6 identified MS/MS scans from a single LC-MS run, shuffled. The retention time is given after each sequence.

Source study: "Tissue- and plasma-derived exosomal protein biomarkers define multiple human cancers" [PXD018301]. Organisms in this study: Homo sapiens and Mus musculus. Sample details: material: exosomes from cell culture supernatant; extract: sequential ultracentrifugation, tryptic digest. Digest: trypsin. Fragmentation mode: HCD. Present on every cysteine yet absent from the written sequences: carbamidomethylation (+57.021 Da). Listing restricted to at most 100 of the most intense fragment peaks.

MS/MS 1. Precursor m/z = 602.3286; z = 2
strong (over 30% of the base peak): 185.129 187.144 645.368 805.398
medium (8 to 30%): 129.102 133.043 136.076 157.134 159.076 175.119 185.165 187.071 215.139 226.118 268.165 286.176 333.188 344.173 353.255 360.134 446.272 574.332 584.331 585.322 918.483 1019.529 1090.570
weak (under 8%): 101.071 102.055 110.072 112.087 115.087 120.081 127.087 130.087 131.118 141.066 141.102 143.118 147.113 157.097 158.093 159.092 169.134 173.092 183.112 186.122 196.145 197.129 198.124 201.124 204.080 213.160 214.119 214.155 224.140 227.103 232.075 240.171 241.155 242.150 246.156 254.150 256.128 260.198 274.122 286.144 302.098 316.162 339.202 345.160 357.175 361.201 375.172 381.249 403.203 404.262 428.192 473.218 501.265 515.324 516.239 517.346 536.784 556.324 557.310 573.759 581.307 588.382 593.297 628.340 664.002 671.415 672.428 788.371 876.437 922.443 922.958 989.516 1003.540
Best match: LATLCAQLSAR
P(correct): 0.99
Fragment ions: y7 at 805.398 | y6 at 645.368 | b2 at 185.129 | internal TL-CO at 187.144 | y8 at 918.483 | a2 at 157.134 | b3-H2O at 268.165 | y9 at 1019.529 | b3 at 286.176 | y1 at 175.119 | y5 at 574.332 | y4 at 446.272 | y3 at 333.188 | immonium C(cam) at 133.043 | internal SA at 159.076 | internal TL at 215.139 | y10 at 1090.570 | internal CAQ at 360.134 | internal QL at 242.150 | internal AT at 173.092 | internal TL-H2O at 197.129 | y7²⁺ at 403.203 | internal LS at 201.124 | immonium Q at 101.071 | internal QL-CO at 214.155 | internal LC at 274.122 | internal LCAQ at 473.218 | y7-NH3 at 788.371 | y2 at 246.156 | internal CA at 232.075 | b4-H2O at 381.249 | y1-NH3 at 158.093 | internal CA-CO at 204.080 | y10-H2O²⁺ at 536.784 | internal LCA at 345.160 | y9-H2O²⁺ at 501.265 | y3-NH3 at 316.162 | internal SA-H2O at 141.066 | internal LS-H2O at 183.112 | internal TLC at 375.172 | immonium R-NH3 at 112.087 | y6-NH3 at 628.340 | y5-H2O at 556.324
RT (min): 69.0

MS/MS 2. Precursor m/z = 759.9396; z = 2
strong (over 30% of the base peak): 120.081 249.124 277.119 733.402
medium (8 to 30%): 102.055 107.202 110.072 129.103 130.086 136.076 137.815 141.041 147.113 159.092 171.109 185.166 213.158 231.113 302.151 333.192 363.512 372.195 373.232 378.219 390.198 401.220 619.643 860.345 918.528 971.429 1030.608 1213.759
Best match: EFLVLALPGFVWK
P(correct): 0.99
Fragment ions: b2 at 277.119 | immonium F at 120.081 | y6 at 733.402 | a2 at 249.124 | y2 at 333.192 | b3-H2O at 372.195 | internal PGFV at 401.220 | internal PGF at 302.151 | y1 at 147.113 | immonium W at 159.092 | y1-NH3 at 130.086 | y9 at 1030.608 | internal LV at 213.158 | b3 at 390.198 | y1-H2O at 129.103 | internal LV-CO at 185.166 | a1 at 102.055
RT (min): 146.3

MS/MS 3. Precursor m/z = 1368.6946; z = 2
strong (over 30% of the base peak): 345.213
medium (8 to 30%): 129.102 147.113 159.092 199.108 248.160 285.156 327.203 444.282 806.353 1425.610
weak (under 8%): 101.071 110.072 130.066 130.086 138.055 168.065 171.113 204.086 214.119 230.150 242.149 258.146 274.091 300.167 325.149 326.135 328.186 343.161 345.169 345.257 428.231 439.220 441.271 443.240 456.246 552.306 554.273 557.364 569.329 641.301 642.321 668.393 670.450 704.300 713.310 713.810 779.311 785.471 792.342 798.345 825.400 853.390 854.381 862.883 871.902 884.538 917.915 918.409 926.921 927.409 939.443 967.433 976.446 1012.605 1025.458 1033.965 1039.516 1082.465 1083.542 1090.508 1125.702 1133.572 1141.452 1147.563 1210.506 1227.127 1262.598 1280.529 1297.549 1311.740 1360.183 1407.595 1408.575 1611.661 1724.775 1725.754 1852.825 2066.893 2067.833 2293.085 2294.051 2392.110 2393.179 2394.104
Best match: VNAWTSGHNDQSQWLQVDLLVPTK
P(correct): 0.99
Fragment ions: y3 at 345.213 | y4 at 444.282 | y1 at 147.113 | y2 at 248.160 | b3 at 285.156 | b14²⁺ at 806.353 | b13 at 1425.610 | internal PT at 199.108 | immonium W at 159.092 | y3-H2O at 327.203 | y1-H2O at 129.102 | b15 at 1724.775 | b2 at 214.119 | b16²⁺ at 926.921 | y6 at 670.450 | internal QVD at 343.161 | b18²⁺ at 1033.965 | internal LQVD at 456.246 | b10 at 1082.465 | y7 at 785.471 | b11 at 1210.506 | y1-NH3 at 130.086 | b8 at 853.390 | internal LQ at 242.149 | y5 at 557.364 | a8 at 825.400 | y2-H2O at 230.150 | b9 at 967.433 | internal QWL at 428.231 | b12 at 1297.549 | b17²⁺ at 976.446 | b15²⁺ at 862.883 | y8 at 884.538 | internal PT-CO at 171.113 | b16-NH3²⁺ at 918.409 | prec-NH3²⁺ at 1360.183 | y10 at 1125.702 | b18-NH3²⁺ at 1025.458 | b15-NH3²⁺ at 854.381 | b16 at 1852.825 | internal VDLL at 441.271 | b19²⁺ at 1090.508 | b18 at 2066.893 | b13-H2O at 1407.595 | immonium H at 110.072 | b16-H2O²⁺ at 917.915 | b13²⁺ at 713.310 | b13-NH3 at 1408.575 | b20 at 2293.085 | y20²⁺ at 1133.572 | a9 at 939.443 | y3-NH3 at 328.186 | b12-NH3 at 1280.529 | y9 at 1012.605 | immonium Q at 101.071 | internal WL at 300.167 | b6-H2O at 641.301 | b5-H2O at 554.273 | b13-H2O²⁺ at 704.300
RT (min): 112.9

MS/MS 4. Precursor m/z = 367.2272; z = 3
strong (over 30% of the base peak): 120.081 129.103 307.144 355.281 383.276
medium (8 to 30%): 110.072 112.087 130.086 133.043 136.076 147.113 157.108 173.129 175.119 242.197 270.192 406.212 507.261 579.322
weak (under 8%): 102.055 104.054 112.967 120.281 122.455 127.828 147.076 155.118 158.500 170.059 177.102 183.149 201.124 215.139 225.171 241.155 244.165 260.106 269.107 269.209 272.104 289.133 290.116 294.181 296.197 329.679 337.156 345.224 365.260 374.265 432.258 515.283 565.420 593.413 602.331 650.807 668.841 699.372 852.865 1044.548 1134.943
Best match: RILPLTVCK
P(correct): 0.99
Fragment ions: b3 at 383.276 | y2 at 307.144 | y1-H2O at 129.103 | a3 at 355.281 | b2 at 270.192 | y1 at 147.113 | immonium C(cam) at 133.043 | y4 at 507.261 | a2 at 242.197 | internal TV-CO at 173.129 | y1-NH3 at 130.086 | y3 at 406.212 | immonium R-NH3 at 112.087 | a5 at 565.420 | internal TV at 201.124 | y2-NH3 at 290.116 | y2-H2O at 289.133 | internal VC at 260.106 | y5-H2O at 602.331 | b5 at 593.413 | internal LT at 215.139
RT (min): 63.1

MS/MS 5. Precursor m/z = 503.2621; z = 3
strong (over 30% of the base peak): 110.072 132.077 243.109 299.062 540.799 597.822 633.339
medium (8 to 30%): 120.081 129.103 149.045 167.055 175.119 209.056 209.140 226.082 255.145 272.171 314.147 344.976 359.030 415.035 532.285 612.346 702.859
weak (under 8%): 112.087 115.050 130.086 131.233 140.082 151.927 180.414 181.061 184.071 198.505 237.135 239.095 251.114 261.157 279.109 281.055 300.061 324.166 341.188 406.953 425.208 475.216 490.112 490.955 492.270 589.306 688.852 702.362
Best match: NQANPSRQPGSVPR
P(correct): 0.99
Fragment ions: y12²⁺ at 633.339 | y10²⁺ at 540.799 | y11²⁺ at 597.822 | b2 at 243.109 | b2-NH3 at 226.082 | y6 at 612.346 | y2 at 272.171 | y10-NH3²⁺ at 532.285 | y1 at 175.119 | y2-NH3 at 255.145 | b3 at 314.147 | y13-NH3²⁺ at 688.852 | immonium R-NH3 at 112.087 | y9²⁺ at 492.270 | y11-NH3²⁺ at 589.306
RT (min): 32.5

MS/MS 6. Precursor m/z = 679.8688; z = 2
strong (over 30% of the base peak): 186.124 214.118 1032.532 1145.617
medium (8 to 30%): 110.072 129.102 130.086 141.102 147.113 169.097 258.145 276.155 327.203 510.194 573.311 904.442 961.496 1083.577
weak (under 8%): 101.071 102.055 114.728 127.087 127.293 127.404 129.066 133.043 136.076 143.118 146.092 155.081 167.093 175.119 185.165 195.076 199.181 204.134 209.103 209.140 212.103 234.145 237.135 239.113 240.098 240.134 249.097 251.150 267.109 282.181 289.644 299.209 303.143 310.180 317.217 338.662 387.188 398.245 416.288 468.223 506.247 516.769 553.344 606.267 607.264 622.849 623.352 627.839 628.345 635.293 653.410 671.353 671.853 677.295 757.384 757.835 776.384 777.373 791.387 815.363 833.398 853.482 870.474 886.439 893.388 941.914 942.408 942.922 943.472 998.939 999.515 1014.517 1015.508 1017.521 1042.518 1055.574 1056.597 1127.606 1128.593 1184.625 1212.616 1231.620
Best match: NVIAGIRETEEK
P(correct): 0.99
Fragment ions: a2 at 186.124 | b2 at 214.118 | y9 at 1032.532 | y10 at 1145.617 | y8 at 961.496 | b3 at 327.203 | y10²⁺ at 573.311 | y1 at 147.113 | y2-H2O at 258.145 | y1-NH3 at 130.086 | y1-H2O at 129.102 | b10 at 1083.577 | y2 at 276.155 | b11 at 1212.616 | y9-H2O at 1014.517 | y9²⁺ at 516.769 | y9-NH3 at 1015.508 | y10-NH3 at 1128.593 | prec-NH3²⁺ 13C at 671.853 | y10-H2O at 1127.606 | prec-NH3²⁺ at 671.353 | y6 at 791.387 | internal AG at 129.066 | y11²⁺ 13C at 623.352 | internal AG-CO at 101.071 | y11²⁺ at 622.849 | a11 at 1184.625 | immonium E at 102.055 | y4 at 506.247 | a3 at 299.209 | b3-NH3 at 310.180 | y3-H2O at 387.188 | y5 at 635.293 | b8 at 853.482
RT (min): 52.3